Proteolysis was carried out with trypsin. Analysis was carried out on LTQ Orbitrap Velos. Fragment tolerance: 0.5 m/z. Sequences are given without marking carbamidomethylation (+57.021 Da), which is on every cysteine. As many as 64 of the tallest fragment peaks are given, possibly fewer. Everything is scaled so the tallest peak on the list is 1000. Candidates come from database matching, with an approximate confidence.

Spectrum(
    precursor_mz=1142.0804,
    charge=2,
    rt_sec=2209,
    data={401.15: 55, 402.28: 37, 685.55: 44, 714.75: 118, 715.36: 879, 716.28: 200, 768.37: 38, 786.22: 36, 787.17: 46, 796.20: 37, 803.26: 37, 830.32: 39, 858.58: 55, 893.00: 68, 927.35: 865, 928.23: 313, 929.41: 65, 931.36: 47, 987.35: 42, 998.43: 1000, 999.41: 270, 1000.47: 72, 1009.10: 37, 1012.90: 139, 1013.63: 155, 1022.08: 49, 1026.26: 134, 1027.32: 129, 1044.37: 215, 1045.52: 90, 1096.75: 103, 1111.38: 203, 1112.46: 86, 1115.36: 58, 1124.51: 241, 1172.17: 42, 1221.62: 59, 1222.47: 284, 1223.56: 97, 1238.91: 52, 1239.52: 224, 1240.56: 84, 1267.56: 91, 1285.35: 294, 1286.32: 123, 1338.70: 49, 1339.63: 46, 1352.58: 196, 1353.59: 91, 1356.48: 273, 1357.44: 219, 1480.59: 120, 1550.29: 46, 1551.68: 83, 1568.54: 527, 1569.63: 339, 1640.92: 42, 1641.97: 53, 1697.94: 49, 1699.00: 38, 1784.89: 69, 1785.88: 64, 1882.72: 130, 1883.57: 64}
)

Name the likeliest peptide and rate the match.
IQQESGCKIQIAPDSGGLPER 99%

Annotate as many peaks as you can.
y3	401.15
y7	715.36
y8	830.32
y9	927.35
y10	998.43
y11	1111.38
y12	1239.52
y13	1352.58
y14	1480.59
y17	1784.89
y17++	893.00
b7	803.26
b8	931.36
b9	1044.37
b11	1285.35
b12	1356.48
b14	1568.54
b18	1882.72
y12-H2O	1221.62
y12-NH3	1222.47
b7-NH3	786.22
b9-H2O	1026.26
b11-H2O	1267.56
b12-H2O	1338.70
b14-NH3	1551.68
y7 isotope	716.28
y9 isotope	928.23
y10 isotope	999.41
b9 isotope	1045.52
y11 isotope	1112.46
y12-NH3 isotope	1223.56
y12 isotope	1240.56
b11 isotope	1286.32
y13 isotope	1353.59
b12 isotope	1357.44
b14 isotope	1569.63
y17 isotope	1785.88
b18 isotope	1883.57

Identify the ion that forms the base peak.
m/z 998.43 is labelled y10, which refers to the last 10 residues (APDSGGLPER), charge 1+.

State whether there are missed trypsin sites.
Number missed: 1, directly after K8.

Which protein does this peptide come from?
Far upstream element-binding protein 1 (FUBP1, Q96AE4), residues 126 to 146.